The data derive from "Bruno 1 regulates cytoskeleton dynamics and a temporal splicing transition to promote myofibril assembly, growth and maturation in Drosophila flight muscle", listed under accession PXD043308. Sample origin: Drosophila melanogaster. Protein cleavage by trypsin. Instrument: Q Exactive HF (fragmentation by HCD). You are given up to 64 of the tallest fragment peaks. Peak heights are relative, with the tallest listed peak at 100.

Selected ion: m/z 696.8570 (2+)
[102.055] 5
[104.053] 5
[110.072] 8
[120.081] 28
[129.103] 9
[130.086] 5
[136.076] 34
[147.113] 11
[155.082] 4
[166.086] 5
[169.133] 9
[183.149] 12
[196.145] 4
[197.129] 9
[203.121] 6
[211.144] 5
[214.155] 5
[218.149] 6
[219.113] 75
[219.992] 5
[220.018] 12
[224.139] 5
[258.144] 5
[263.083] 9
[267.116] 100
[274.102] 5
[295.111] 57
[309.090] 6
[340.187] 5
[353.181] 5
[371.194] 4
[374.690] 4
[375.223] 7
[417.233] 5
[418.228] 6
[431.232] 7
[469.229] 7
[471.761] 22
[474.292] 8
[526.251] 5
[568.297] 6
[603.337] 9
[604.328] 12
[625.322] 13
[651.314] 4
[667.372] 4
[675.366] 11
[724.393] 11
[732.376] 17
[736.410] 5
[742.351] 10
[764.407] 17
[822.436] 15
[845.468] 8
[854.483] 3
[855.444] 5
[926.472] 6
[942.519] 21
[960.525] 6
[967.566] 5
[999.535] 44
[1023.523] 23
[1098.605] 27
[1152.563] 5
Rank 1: YMVGPIEEVVEK (confidence 99%)
Elemental formula: C63H101N13O20S; Theoretical neutral mass: 1391.7007 Da; Intensity explained: 53%; Bond coverage: 9 of 11; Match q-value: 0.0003; Specificity: one end was not made by the enzyme; Residues whose order the peaks leave open: Y1-M2, V10-E11
Labelled peaks: 147.113 is y1, 375.223 is y3, 474.292 is y4, 603.337 is y5, 732.376 is y6, 845.468 is y7, 942.519 is y8, 471.761 is y8^2+, 999.535 is y9, 1098.605 is y10, 295.111 is b2, 129.103 is y1-H2O, 130.086 is y1-NH3, 258.144 is y2-H2O, 267.116 is a2, 155.082 is internal GP, 183.149 is internal PI-CO, 211.144 is internal PI, 340.187 is internal PIE, 469.229 is internal PIEE, 568.297 is internal PIEEV, 102.055 is imm E, 104.053 is imm M, 136.076 is imm Y